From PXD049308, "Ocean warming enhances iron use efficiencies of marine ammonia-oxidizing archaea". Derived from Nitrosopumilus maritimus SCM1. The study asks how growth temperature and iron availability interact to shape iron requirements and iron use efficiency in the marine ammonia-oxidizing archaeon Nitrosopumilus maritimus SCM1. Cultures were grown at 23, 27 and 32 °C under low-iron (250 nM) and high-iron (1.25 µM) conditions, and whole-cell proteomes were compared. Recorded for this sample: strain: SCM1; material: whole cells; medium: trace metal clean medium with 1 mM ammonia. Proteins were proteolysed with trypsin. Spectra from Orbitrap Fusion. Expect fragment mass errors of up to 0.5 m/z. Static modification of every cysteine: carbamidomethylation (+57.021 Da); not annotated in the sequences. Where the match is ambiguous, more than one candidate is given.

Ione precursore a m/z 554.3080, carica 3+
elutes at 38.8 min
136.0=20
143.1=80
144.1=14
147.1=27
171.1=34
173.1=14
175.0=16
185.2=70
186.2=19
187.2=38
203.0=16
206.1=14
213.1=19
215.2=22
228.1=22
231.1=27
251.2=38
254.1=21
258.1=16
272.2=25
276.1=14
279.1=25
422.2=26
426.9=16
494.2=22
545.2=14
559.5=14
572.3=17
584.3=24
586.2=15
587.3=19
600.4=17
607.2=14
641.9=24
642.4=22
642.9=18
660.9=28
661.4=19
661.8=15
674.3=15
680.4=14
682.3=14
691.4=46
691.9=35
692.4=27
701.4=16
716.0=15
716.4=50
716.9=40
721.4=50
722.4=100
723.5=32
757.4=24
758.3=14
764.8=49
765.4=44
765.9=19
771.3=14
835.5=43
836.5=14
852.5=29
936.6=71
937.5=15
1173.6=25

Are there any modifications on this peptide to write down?
The answer is no.

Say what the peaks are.
147.1 is y1, 187.2 is y3^2+, 852.5 is y7, 426.9 is y7^2+, 1173.6 is y10, 587.3 is y10^2+, 660.9 is y11^2+, 213.1 is b2, 545.2 is b5, 701.4 is b12^2+, 584.3 is y5-18, 691.4 is b6-17, 185.2 is a2, 680.4 is a6, 136.0 is Y immonium

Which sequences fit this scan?
LVQFGYTHLDNLLK
ID confidence: firm, 99%

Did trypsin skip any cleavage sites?
No missed sites.